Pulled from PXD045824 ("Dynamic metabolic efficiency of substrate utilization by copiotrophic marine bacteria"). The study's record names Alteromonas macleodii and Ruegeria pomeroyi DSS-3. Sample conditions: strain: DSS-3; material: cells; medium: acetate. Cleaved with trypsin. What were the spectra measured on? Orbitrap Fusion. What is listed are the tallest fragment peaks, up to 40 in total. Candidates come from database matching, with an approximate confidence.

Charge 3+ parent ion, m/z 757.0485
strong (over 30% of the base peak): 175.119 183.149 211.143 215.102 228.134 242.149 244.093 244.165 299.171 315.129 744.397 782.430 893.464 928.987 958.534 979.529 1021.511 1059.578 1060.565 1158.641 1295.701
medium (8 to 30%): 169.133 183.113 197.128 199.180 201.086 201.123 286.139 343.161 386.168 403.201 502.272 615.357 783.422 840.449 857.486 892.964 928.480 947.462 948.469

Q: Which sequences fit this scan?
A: {"GAVDAAFAEAAHVTTLELVNNR": "90%"}

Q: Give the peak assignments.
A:
- y1, 175.119
- b3, 228.134
- internal AVD, 286.139
- b4, 343.161
- y3, 403.201
- y4, 502.272
- y5, 615.357
- y6, 744.397
- y7-NH3, 840.449
- y7, 857.486
- y16(2+), 892.964
- y16(2+) 13C, 893.464
- y17(2+), 928.480
- y17(2+) 13C, 928.987
- y8, 958.534
- y19(2+), 1021.511
- y9, 1059.578
- y10, 1158.641
- y11, 1295.701

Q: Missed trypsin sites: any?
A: Zero missed sites.

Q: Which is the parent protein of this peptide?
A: Carbon monoxide dehydrogenase, large subunit (coxL-1, Q5LT95, Ruegeria pomeroyi), residues 175 to 196.